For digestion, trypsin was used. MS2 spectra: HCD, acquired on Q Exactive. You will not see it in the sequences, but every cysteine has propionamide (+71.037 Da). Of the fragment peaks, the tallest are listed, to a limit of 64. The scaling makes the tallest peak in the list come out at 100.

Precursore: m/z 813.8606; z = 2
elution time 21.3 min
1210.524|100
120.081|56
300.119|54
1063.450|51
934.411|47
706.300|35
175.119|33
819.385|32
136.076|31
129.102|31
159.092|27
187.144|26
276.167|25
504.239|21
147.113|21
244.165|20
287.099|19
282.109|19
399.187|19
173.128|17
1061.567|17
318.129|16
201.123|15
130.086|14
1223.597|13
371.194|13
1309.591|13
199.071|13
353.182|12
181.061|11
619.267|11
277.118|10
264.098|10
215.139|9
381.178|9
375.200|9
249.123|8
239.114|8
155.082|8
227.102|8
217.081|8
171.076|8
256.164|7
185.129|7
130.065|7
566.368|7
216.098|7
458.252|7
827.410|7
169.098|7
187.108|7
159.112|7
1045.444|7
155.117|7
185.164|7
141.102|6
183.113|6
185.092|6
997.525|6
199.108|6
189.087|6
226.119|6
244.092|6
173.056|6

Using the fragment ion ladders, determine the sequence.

The precursor at m/z 813.8606, charge 2+, has a neutral mass of 1625.707 Da.

y ladder (C-terminus first), start = water + proton (19.018):
y1 175.119: +156.101 = R
y3 375.200: +200.081 = maybe A + E; order not shown
y4 504.239: +129.039 = E
y5 619.267: +115.028 = D
y6 706.300: +87.033 = S
y7 819.385: +113.085 = L/I
y8 934.411: +115.026 = D
y9 1063.450: +129.039 = E
y10 1210.524: +147.074 = F
y11 1309.591: +99.067 = V
Delta mass, final y ion to intact peptide (MH+): 317.12 = maybe M + W; order not shown

Reading the b ions from the N-terminus, with a proton (1.007) as the start:
b2 217.081: +216.074 = maybe D + T, or E + S; order not shown
b3 318.129: +101.048 = T

So far the sequence reads {216.074}TVFEDLSDE{200.081}R, with masses in place of the unread parts. Each L may be isoleucine.

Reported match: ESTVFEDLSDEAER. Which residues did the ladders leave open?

ES accounts for the 216.074 gap (calc. 216.075).
AE accounts for the 200.081 gap (calc. 200.080).
Peptide mass: 1625.706 Da (calculated).

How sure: 0.99
Interpreted peaks: 175.119 (y1 +R) | 375.200 (y3 +AE) | 504.239 (y4 +E) | 619.267 (y5 +D) | 706.300 (y6 +S) | 819.385 (y7 +L) | 934.411 (y8 +D) | 1063.450 (y9 +E) | 1210.524 (y10 +F) | 1309.591 (y11 +V) | 217.081 (b2 +ES) | 318.129 (b3 +T) | 1045.444 (y9-H2O) | 199.071 (b2-H2O) | 300.119 (b3-H2O) | 399.187 (b4-H2O) | 189.087 (a2) | 173.128 (int. TV-CO) | 183.113 (int. TV-H2O) | 201.123 (int. TV) | 249.123 (int. FE-CO) | 277.118 (int. FE) | 120.081 (F immonium)